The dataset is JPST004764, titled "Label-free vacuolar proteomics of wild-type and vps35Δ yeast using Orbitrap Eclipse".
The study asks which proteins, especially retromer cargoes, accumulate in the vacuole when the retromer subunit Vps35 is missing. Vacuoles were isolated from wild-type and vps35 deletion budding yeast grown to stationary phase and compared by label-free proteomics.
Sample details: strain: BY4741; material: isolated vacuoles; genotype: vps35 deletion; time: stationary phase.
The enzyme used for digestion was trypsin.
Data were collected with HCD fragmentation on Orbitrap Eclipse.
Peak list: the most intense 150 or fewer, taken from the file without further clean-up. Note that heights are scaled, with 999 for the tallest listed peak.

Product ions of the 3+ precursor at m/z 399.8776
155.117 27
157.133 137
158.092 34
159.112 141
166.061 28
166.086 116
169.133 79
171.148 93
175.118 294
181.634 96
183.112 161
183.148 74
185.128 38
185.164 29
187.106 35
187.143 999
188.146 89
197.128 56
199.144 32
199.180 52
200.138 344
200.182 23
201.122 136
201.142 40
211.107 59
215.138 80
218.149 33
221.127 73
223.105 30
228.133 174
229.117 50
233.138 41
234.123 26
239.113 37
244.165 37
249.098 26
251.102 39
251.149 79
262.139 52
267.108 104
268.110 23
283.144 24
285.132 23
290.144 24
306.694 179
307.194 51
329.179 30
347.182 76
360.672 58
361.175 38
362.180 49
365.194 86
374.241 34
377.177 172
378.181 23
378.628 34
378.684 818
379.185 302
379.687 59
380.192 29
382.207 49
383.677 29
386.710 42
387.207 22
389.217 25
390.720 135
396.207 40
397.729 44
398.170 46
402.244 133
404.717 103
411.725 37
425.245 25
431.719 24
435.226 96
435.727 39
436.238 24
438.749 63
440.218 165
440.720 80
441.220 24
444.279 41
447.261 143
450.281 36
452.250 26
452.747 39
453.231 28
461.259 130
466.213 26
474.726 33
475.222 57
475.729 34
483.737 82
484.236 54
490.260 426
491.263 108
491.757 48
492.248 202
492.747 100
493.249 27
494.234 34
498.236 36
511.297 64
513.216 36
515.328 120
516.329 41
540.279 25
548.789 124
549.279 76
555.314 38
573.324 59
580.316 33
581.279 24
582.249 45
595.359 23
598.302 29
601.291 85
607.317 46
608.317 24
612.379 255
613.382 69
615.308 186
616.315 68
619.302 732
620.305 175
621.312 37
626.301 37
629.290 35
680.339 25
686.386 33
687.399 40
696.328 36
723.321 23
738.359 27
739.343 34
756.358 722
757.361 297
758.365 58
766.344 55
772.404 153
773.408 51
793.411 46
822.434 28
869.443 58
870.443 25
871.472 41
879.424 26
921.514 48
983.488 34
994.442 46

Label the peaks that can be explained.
[(175.118, "y1"), (290.144, "y2"), (377.177, "y3"), (490.260, "y4"), (619.302, "y5"), (756.358, "y6"), (378.684, "y6^2"), (869.443, "y7"), (435.226, "y7^2"), (983.488, "y8"), (492.248, "y8^2"), (548.789, "y9^2"), (215.138, "b2"), (329.179, "b3"), (158.092, "y1-NH3"), (601.291, "y5-H2O"), (483.737, "y8-NH3^2"), (540.279, "y9-NH3^2"), (197.128, "b2-H2O"), (187.143, "a2"), (183.112, "internal LS-H2O"), (200.138, "internal LN-CO"), (201.122, "internal LS"), (228.133, "internal LN"), (239.113, "internal HE-CO"), (249.098, "internal HE-H2O"), (251.149, "internal IH"), (267.108, "internal HE"), (362.180, "internal IHE-H2O"), (365.194, "internal NIH"), (380.192, "internal IHE"), (494.234, "internal NIHE"), (188.146, "a2 iso1"), (201.142, "internal LN-CO iso1"), (268.110, "internal HE iso1"), (378.181, "y3 iso1"), (379.185, "y6^2 iso1"), (379.687, "y6^2 iso2"), (435.727, "y7^2 iso1"), (484.236, "y8-NH3^2 iso1"), (491.263, "y4 iso1"), (492.747, "y8^2 iso1"), (493.249, "y8^2 iso2"), (620.305, "y5 iso1"), (621.312, "y5 iso2"), (757.361, "y6 iso1"), (758.365, "y6 iso2"), (870.443, "y7 iso1")]

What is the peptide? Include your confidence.
TLNIHELSDR (99%)

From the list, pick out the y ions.
y1, y2, y3, y4, y5, y6, y7, y8 and y9.